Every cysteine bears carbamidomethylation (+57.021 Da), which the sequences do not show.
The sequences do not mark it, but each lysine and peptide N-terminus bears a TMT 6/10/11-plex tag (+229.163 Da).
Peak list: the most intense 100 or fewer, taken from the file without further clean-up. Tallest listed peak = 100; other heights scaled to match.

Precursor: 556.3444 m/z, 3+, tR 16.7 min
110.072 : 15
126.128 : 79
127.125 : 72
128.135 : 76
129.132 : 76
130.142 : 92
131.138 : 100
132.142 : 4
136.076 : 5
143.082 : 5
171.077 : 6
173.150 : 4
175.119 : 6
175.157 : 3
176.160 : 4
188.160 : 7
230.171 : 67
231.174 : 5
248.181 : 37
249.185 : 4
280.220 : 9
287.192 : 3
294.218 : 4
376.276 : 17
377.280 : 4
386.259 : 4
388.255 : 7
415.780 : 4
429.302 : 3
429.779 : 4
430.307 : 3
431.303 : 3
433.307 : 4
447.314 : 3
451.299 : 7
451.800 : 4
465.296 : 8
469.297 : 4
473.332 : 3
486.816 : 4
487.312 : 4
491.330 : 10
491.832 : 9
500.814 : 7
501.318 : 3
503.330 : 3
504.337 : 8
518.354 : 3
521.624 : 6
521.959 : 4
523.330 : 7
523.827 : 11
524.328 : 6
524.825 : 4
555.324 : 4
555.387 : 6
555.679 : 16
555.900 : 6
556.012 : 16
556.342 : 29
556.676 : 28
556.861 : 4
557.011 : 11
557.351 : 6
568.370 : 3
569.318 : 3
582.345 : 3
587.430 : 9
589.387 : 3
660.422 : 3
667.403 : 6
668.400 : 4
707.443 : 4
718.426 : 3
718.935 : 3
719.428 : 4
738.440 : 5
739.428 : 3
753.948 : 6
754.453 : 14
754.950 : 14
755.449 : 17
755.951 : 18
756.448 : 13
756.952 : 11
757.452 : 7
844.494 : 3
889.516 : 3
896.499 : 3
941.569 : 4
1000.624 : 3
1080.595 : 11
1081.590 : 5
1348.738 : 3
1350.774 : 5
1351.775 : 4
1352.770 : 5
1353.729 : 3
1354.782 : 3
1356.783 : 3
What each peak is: y1 +K = 376.276; y2 +Q = 504.337; y3 +Y = 667.403; y4 +A = 738.440; y6 +SA = 896.499; y8 +PS = 1080.595; b1 +K = 587.430; b1++ = 294.218; b3++ +PS = 386.259; b4++ +S = 429.779; b5++ +A = 465.296; b6 +A = 1000.624; b6++ = 500.814; b7++ +Y = 582.345; y2-NH3 = 487.312; parent+++ = 556.342; imm Y = 136.076; whole tag = 230.171; reporter = 126.128; reporter = 127.125; reporter = 128.135; reporter = 129.132; reporter = 130.142; reporter = 131.138; reporter isotope = 132.142; whole tag isotope = 231.174; y1 isotope = 377.280; b6++ isotope = 501.318; parent+++ isotope = 556.676; parent+++ 2nd isotope = 557.011; parent+++ 3rd isotope = 557.351; y3 isotope = 668.400; y8 isotope = 1081.590
Rank 1: KPSSAAYQK 0.99
Mods: only the fixed ones
Elemental formula: C67[13C]12H130N15[15N]3O20
Theoretical neutral mass: 1666.0022 Da
Matched intensity: 64%
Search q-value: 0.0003
Species: Homo sapiens
Neutral mass: 1666.011 Da

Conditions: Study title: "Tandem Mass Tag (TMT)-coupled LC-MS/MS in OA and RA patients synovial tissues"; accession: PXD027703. The sample was prepared from Homo sapiens. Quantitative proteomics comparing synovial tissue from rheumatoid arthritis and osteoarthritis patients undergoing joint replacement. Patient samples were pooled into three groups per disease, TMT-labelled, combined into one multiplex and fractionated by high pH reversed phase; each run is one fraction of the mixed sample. Recorded for this sample: run type: fraction series; material: synovial tissue; mixed groups: rheumatoid arthritis pools and osteoarthritis pools; extract: high pH reversed-phase peptide fraction. Digestion enzyme: trypsin. Fragmentation was carried out by HCD, with Q Exactive as the instrument.